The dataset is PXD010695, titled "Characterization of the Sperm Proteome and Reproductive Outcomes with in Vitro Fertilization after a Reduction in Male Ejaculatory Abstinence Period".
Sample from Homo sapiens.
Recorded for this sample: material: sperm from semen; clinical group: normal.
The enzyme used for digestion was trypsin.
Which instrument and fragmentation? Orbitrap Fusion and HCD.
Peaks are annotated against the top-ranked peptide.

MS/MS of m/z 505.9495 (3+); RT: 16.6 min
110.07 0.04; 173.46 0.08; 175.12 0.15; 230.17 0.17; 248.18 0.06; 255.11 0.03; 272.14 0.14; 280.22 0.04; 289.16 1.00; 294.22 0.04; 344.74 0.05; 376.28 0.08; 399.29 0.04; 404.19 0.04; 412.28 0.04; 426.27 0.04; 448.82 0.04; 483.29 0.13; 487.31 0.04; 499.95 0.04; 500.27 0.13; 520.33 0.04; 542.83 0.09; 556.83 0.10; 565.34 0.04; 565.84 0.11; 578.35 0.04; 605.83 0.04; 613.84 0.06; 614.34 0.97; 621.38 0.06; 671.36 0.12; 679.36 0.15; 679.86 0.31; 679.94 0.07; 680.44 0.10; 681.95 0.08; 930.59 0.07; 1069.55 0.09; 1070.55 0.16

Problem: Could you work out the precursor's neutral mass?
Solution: The neutral mass is 1514.827 Da, from (m/z − 1.00728) × 3.

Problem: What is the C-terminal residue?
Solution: Arginine, written R.

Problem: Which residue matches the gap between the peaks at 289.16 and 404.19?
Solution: With a residue mass of 115.03, asparagine (N) with deamidation matches the gap of 115.03.

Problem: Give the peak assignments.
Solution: y1 +R = 175.12; y2 +N = 289.16; y3 +N[+0.9840] = 404.19; b2++ +[+229.1629]-TK[+229.1629] = 344.74; b3++ +Y = 426.27; b4++ +N = 483.29; b5++ +F = 556.83; b6++ +N[+0.9840] = 614.34; b7++ +N = 671.36; y2-NH3 = 272.14; b6-NH3++ = 605.83; precursor-H2O+++ = 499.95; precursor-NH3+++ = 500.27; whole tag = 230.17

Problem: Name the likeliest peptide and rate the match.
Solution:
1) [+229.1629]-TK[+229.1629]YNFN[+0.9840]NR: 0.99

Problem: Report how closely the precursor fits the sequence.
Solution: The mass error is +1.3 ppm, as the calculated m/z is 505.9489.

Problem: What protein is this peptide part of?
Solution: Xaa-Pro aminopeptidase 1 (XPNPEP1, Q9NQW7), residues 547 to 554.